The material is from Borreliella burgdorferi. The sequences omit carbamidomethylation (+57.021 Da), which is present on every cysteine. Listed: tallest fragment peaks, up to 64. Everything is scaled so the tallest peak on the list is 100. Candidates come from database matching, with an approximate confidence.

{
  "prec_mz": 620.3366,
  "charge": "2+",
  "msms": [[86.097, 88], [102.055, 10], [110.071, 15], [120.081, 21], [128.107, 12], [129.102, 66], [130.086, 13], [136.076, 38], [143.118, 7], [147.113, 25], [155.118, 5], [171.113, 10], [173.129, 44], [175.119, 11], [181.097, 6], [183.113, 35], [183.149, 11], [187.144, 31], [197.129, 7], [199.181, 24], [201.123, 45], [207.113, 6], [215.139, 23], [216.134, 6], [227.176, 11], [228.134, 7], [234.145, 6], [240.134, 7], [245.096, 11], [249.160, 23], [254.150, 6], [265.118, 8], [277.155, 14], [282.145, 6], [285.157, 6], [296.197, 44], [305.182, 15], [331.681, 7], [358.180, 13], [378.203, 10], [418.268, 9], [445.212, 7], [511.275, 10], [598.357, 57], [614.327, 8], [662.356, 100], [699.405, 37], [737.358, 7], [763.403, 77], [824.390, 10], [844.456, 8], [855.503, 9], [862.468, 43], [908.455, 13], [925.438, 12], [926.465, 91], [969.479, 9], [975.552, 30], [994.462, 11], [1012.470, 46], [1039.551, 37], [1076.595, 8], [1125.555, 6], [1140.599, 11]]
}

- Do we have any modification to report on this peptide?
  Affirmative: oxidation on M7.

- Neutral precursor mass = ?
  (m/z − 1.00728) × 2 = 1238.659 Da.

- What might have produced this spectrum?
  #1 VTLYTPM(ox)ISAK - 99%

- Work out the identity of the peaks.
  * 147.113 = y1+
* 305.182 = y3+
* 418.268 = y4+
* 662.356 = y6+
* 331.681 = y6++
* 763.403 = y7+
* 926.465 = y8+
* 1039.551 = y9+
* 1140.599 = y10+
* 201.123 = b2+
* 129.102 = y1-H2O+
* 130.086 = y1-NH3+
* 598.357 = y6-CH4SO+
* 699.405 = y7-CH4SO+
* 862.468 = y8-CH4SO+
* 908.455 = y8-H2O+
* 975.552 = y9-CH4SO+
* 511.275 = y9-H2O++
* 1076.595 = y10-CH4SO+
* 183.113 = b2-H2O+
* 296.197 = b3-H2O+
* 173.129 = a2+
* 187.144 = internal-TL-CO
* 197.129 = internal-TL-H2O
* 215.139 = internal-TL
* 245.096 = internal-PM(ox)
* 249.160 = internal-LY-CO
* 265.118 = internal-YT
* 277.155 = internal-LY
* 358.180 = internal-PM(ox)I
* 378.203 = internal-TLY
* 445.212 = internal-PM(ox)IS
* 86.097 = L/I immonium
* 136.076 = Y immonium

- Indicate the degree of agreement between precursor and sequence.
  m/z (calc) = 620.3363; error = +0.5 ppm.

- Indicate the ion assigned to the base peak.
  m/z 662.356 = y6+; the last 6 residues (PMISAK), charge 1+.